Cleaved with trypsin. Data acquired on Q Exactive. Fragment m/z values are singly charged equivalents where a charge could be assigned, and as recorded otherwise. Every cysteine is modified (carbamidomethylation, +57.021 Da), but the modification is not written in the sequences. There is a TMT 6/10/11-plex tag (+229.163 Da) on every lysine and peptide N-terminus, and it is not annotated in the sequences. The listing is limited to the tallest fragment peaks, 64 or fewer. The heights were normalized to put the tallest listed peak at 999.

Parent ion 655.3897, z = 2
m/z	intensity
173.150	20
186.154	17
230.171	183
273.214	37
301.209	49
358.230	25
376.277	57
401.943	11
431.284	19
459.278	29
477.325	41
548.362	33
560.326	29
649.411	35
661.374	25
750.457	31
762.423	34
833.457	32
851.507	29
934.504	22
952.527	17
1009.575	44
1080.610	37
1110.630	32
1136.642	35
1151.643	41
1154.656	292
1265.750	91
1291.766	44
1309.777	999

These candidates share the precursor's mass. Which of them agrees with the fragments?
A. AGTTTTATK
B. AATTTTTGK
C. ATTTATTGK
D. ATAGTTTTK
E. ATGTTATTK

Selected: A, AGTTTTATK. Matched ions (b and y): 15 for A, 4 for B, 4 for C, 6 for D and 12 for E.

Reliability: very strong
Peak annotations:
376.277,y1
477.325,y2
548.362,y3
649.411,y4
750.457,y5
851.507,y6
1009.575,y8
301.209,b1
358.230,b2
459.278,b3
560.326,b4
661.374,b5
762.423,b6
833.457,b7
934.504,b8
273.214,a1
431.284,a3
1309.777,precursor
230.171,cleaved tag